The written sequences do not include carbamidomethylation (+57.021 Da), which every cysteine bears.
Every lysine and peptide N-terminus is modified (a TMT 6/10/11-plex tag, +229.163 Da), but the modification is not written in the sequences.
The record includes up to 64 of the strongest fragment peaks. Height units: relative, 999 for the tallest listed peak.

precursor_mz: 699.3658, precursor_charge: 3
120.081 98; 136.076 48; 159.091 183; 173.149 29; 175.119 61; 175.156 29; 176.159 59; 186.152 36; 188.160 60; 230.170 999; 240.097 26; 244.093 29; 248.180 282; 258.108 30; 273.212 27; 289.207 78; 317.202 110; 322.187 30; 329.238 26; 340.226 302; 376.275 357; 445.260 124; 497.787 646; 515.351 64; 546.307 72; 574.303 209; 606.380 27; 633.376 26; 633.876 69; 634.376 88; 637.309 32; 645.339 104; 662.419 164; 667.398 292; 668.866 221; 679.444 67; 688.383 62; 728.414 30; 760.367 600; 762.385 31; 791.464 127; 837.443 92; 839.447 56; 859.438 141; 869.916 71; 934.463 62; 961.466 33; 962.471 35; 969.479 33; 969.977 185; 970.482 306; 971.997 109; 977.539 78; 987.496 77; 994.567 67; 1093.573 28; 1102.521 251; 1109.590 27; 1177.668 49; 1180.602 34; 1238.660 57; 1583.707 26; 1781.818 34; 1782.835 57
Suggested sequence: SQEADVQDWEFRK
Chance of being right: 0.99
PTMs: only the fixed ones | Molecular formula: C87[13C]8H144N22[15N]2O29 | Mass error: +0.7 ppm | Cleavages seen: 10 of 12 | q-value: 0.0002 | From protein: 182 kDa tankyrase-1-binding protein (TNKS1BP1, Q9C0C2) | Protein positions: 836-848 | Measured neutral mass: 2095.076 Da
Marked peaks:
- 230.170: whole tag
- 497.787: y5++
- 760.367: b5
- 376.275: y1
- 340.226: y3++
- 1102.521: b8
- 668.866: y8++
- 574.303: b3
- 159.091: W immonium
- 662.419: y3-NH3
- 859.438: b6
- 791.464: y4-NH3
- 445.260: b2
- 317.202: b1
- 645.339: b4
- 120.081: F immonium
- 977.539: y5-NH3
- 289.207: a1
- 987.496: b7
- 546.307: a3
- 679.444: y3
- 994.567: y5
- 515.351: y2-NH3
- 969.479: b7-H2O
- 258.108: internal-QE
- 244.093: internal-QD
- 1109.590: y6
- 240.097: internal-QE-H2O

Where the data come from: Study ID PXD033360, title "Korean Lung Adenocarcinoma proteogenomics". The sample was taken from Homo sapiens. Conditions of this sample: material: lung tissue; clinical group: never-smoker lung adenocarcinoma without EGFR or ALK alteration; extract: tryptic peptides, high-pH reversed-phase fraction, global proteome; fraction: 3. The sample was digested using trypsin. Fragmentation was carried out by HCD, with Q Exactive as the instrument.